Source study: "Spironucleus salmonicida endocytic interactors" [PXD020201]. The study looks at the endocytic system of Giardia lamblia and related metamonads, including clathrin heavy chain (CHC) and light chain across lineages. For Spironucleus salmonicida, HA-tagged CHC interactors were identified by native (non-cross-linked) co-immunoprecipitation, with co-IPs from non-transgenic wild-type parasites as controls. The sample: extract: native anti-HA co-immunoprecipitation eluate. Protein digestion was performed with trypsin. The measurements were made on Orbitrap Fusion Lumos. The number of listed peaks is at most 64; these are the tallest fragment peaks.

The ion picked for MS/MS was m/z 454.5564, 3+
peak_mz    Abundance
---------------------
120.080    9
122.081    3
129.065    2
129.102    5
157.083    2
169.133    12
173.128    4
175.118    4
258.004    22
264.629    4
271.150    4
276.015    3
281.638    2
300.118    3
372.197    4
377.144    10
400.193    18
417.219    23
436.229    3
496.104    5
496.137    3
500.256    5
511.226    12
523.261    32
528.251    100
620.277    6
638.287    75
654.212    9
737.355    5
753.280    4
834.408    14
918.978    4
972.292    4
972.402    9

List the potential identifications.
{"RNEQPVDSFNR": "very high, 99%"}

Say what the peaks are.
- Imm-F, 120.080
- y1+, 175.118
- b4++, 264.629
- b2+, 271.150
- a3+, 372.197
- b3+, 400.193
- y3+, 436.229
- a4+, 500.256
- b4-NH3+, 511.226
- y4+, 523.261
- b4+, 528.251
- y5-H2O+, 620.277
- y5+, 638.287
- y6+, 737.355
- y7+, 834.408

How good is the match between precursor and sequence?
The computed m/z is 454.5567; the error is therefore -0.7 ppm.

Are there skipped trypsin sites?
Yes, 1; the enzyme did not cut after R1.

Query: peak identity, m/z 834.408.
m/z 834.408 is assigned as y7+, that is, the last 7 residues (PVDSFNR), charge 1+.

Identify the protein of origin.
Uncharacterized protein (SS50377_25870, A0A9P8LP56), residues 141 to 151; number of other genes with the same peptide: 1.